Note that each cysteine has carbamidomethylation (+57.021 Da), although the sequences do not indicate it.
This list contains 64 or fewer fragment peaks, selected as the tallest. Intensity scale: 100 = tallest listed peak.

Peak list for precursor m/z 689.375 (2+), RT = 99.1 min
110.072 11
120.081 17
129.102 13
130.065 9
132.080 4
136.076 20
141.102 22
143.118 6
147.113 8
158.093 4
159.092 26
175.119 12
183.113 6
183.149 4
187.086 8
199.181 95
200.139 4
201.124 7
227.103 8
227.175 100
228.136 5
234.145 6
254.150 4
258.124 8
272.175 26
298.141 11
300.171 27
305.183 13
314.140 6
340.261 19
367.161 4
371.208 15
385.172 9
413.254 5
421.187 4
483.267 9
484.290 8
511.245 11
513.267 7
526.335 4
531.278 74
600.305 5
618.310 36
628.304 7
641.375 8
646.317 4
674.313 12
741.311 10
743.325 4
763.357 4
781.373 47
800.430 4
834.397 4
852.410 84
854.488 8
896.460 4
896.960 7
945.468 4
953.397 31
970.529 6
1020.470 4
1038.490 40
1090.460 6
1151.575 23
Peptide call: LILWAYSPEASK (very high, 99%)
PTMs: none; Formula: C66H100N14O18; Share of listed intensity explained: 74%; Bond coverage: 9 of 11; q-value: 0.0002; Protein match: Cadherin-related family member 1 (GEV33_013496, A0A8J6H728); Species: Tenebrio molitor; Residues the ladder does not order: P8-E9
Matched peaks: 129.10 y1-H2O, 136.08 Imm-Y, 147.11 y1, 159.09 Imm-W, 199.18 a2, 227.10 PE internal, 227.18 b2, 234.15 y2, 258.12 WA internal, 272.18 LW-CO internal, 298.14 PEA internal, 300.17 LW internal, 305.18 y3, 340.26 b3, 371.21 LWA internal, 385.17 SPEA internal, 413.25 ILW internal, 421.19 WAY internal, 484.29 ILWA internal, 513.27 y5-H2O, 526.34 b4, 531.28 y5, 600.31 y6-H2O, 618.31 y6, 763.36 y7-H2O, 781.37 y7, 834.40 y8-H2O, 852.41 y8, 1020.47 y9-H2O, 1038.49 y9, 1151.58 y10

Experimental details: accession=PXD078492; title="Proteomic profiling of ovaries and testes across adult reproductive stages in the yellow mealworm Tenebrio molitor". Taxonomy: Tenebrio molitor. Sample conditions: material: ovary; time: 1 days post-eclosion. enzyme=trypsin. Spectra were acquired by HCD fragmentation; the instrument was Q Exactive HF.